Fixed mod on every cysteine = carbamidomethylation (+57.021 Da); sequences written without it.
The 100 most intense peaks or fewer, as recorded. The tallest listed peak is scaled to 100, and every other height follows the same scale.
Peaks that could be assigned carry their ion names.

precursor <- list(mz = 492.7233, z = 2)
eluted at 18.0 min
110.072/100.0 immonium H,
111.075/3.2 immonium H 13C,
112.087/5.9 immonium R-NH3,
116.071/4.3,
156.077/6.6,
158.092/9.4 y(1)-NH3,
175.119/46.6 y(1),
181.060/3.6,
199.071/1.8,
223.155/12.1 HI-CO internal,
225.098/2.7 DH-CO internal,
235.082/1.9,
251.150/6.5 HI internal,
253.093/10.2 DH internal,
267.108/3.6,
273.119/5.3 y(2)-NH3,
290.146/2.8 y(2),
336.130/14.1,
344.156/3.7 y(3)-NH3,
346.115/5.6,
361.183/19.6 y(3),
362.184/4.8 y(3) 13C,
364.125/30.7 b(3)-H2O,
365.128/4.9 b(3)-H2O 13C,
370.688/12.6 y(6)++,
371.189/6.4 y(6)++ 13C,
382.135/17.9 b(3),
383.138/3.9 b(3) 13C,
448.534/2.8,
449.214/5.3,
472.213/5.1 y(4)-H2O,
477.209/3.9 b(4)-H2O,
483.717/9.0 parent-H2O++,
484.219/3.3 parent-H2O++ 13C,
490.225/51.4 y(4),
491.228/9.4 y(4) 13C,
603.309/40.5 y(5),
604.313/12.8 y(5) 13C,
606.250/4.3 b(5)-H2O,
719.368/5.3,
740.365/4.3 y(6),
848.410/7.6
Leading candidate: EDHIEADR, probability 0.99
Mods: none
Precursor mass error: +1.2 ppm
Share of listed intensity explained: 88%
Backbone bonds with an ion: 6 of 7
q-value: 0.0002
From protein: Ribulose bisphosphate carboxylase large chain (cbbL, Q31NB3)
Location: 348-355
Species: Synechococcus elongatus

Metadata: The sample comes from Synechococcus elongatus PCC 7942 = FACHB-805. Experimental condition: strain: PCC 7942; material: isolated thylakoid membranes; genotype: wild type; medium: BG11; treatment: growth light (40 µmol photons m-2 s-1); time: 14 days. The enzyme used for digestion was trypsin. Note that the instrument was Q Exactive.